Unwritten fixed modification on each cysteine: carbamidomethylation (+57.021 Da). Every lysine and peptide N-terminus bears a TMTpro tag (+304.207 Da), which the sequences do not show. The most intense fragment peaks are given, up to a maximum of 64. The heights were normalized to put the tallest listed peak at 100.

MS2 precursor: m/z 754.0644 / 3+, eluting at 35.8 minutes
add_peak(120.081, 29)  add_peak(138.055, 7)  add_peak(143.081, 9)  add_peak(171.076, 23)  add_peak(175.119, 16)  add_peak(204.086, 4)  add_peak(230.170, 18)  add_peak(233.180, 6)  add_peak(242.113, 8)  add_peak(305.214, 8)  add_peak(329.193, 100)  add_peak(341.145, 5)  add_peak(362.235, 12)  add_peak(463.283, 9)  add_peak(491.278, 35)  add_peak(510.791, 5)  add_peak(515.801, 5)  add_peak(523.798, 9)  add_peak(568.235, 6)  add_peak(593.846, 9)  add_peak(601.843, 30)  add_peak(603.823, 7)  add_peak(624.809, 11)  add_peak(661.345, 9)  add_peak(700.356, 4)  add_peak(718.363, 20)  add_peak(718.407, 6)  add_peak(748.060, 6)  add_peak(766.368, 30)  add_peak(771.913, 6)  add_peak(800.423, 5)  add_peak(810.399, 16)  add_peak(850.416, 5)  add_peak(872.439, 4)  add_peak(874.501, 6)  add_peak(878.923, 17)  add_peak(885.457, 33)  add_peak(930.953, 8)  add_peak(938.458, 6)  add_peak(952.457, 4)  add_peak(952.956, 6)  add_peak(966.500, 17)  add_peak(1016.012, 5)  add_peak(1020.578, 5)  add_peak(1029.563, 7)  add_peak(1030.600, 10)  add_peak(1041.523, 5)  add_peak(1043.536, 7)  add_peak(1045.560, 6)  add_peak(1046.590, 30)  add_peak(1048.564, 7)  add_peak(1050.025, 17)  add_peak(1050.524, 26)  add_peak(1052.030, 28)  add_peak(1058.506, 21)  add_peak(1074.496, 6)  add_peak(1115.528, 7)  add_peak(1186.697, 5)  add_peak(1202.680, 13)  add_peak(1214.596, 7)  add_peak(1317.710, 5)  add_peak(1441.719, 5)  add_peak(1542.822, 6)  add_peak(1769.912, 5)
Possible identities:
* GEP[Oxidation]GGPGADGVP[Oxidation]GKDGPR (75%)
Fragment assignments:
add_peak(120.081, 29)(?)  add_peak(138.055, 7)(?)  add_peak(143.081, 9)(int(P[Oxidation]G-CO))  add_peak(171.076, 23)(int(P[Oxidation]G))  add_peak(175.119, 16)(y1)  add_peak(204.086, 4)(?)  add_peak(230.170, 18)(?)  add_peak(233.180, 6)(?)  add_peak(242.113, 8)(?)  add_peak(305.214, 8)(whole tag)  add_peak(329.193, 100)(y3)  add_peak(341.145, 5)(int(PGAD))  add_peak(362.235, 12)(b1)  add_peak(463.283, 9)(a2)  add_peak(491.278, 35)(b2)  add_peak(510.791, 5)(?)  add_peak(515.801, 5)(?)  add_peak(523.798, 9)(y7^2)  add_peak(568.235, 6)(?)  add_peak(593.846, 9)(?)  add_peak(601.843, 30)(y9^2)  add_peak(603.823, 7)(?)  add_peak(624.809, 11)(?)  add_peak(661.345, 9)(b4)  add_peak(700.356, 4)(b5-H2O)  add_peak(718.363, 20)(b5)  add_peak(718.407, 6)(int(P[Oxidation]GKD))  add_peak(748.060, 6)(p-H2O^3)  add_peak(766.368, 30)(?)  add_peak(771.913, 6)(y13^2)  add_peak(800.423, 5)(y14^2)  add_peak(810.399, 16)(?)  add_peak(850.416, 5)(?)  add_peak(872.439, 4)(b7)  add_peak(874.501, 6)(?)  add_peak(878.923, 17)(?)  add_peak(885.457, 33)(y16^2)  add_peak(930.953, 8)(?)  add_peak(938.458, 6)(?)  add_peak(952.457, 4)(?)  add_peak(952.956, 6)(?)  add_peak(966.500, 17)(b15^2)  add_peak(1016.012, 5)(?)  add_peak(1020.578, 5)(?)  add_peak(1029.563, 7)(y7-NH3)  add_peak(1030.600, 10)(?)  add_peak(1041.523, 5)(?)  add_peak(1043.536, 7)(b17^2)  add_peak(1045.560, 6)(?)  add_peak(1046.590, 30)(y7)  add_peak(1048.564, 7)(?)  add_peak(1050.025, 17)(?)  add_peak(1050.524, 26)(?)  add_peak(1052.030, 28)(?)  add_peak(1058.506, 21)(b9)  add_peak(1074.496, 6)(?)  add_peak(1115.528, 7)(b10)  add_peak(1186.697, 5)(?)  add_peak(1202.680, 13)(y9)  add_peak(1214.596, 7)(b11)  add_peak(1317.710, 5)(y10)  add_peak(1441.719, 5)(?)  add_peak(1542.822, 6)(y13)  add_peak(1769.912, 5)(y16)

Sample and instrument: Sample: Homo sapiens. Digestion of the proteins employed trypsin. Fragmentation was carried out by HCD, with Orbitrap Exploris 480 as the instrument.